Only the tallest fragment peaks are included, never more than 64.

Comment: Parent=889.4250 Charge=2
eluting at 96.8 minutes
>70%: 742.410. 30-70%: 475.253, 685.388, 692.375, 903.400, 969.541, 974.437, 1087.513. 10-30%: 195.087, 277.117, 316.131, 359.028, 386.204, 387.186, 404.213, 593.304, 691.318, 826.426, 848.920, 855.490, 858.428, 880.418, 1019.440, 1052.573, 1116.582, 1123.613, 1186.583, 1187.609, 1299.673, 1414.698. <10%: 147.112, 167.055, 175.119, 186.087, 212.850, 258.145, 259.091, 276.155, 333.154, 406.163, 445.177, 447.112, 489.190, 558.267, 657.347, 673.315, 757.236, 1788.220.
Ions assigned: 147.11 y1; 276.16 y2; 404.21 y3; 475.25 y4; 685.39 y6; 742.41 y7; 855.49 y8; 969.54 y9; 1116.58 y10; 1187.61 y11; 186.09 b2; 333.15 b3; 258.15 y2-H2O; 386.20 y3-H2O; 387.19 y3-NH3; 1052.57 y10-CH4SO; 1123.61 y11-CH4SO; 316.13 b3-NH3; 445.18 b4-NH3; 880.42 precursor-H2O++; 259.09 internal EE; 277.12 internal FE; 406.16 internal FEE
Sequence: QGFEEAM(+15.99)NLGPLAQEK, probability 99%
PTMs: oxidation on M7
Chemical formula: C76H120N20O27S
Explained intensity: 52%
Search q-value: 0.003
Protein match: Elongation factor 2 (fusA, A0A8J8TED6)
Precursor neutral mass: 1776.835 Da

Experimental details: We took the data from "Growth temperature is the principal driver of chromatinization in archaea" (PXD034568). Sample details: organism: Methanomassiliicoccus luminyensis; strain: DSM 25720; material: cells; extract: whole cell extract; time: 10 days growth. The proteins underwent trypsin digestion. The peptide ions were fragmented by HCD; the mass spectrometer was Q Exactive.